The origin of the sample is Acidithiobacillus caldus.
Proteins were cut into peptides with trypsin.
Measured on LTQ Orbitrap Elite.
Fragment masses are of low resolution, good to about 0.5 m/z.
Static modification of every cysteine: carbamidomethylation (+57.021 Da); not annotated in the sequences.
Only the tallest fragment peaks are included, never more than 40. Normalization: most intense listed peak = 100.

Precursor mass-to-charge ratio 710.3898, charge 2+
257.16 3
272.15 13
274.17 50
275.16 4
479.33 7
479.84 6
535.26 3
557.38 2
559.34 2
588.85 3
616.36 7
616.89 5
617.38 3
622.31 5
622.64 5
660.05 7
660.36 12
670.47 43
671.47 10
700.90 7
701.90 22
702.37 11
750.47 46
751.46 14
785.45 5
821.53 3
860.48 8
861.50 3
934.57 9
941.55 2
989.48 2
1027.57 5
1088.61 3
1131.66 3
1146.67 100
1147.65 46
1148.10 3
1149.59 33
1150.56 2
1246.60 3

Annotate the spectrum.
274.17 -> y2; 557.38 -> y5; 670.47 -> y6; 785.45 -> y7; 1027.57 -> y9; 750.47 -> b6; 934.57 -> b8; 1146.67 -> b10; 257.16 -> y2-NH3; 702.37 -> parent-NH3²⁺; 671.47 -> y6 iso1; 751.46 -> b6 iso1; 1147.65 -> b10 iso1

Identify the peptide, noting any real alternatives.
1. VHRIEDLAPDVR, confident, 99%

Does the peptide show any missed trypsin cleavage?
Missed sites: 1, after R3.

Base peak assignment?
The m/z 1146.67 peak is b10, meaning the first 10 residues (VHRIEDLAPD), charge 1+.

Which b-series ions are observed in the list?
b6, b8 and b10.

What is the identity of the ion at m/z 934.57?
m/z 934.57 is assigned as b8, that is, the first 8 residues (VHRIEDLA), charge 1+.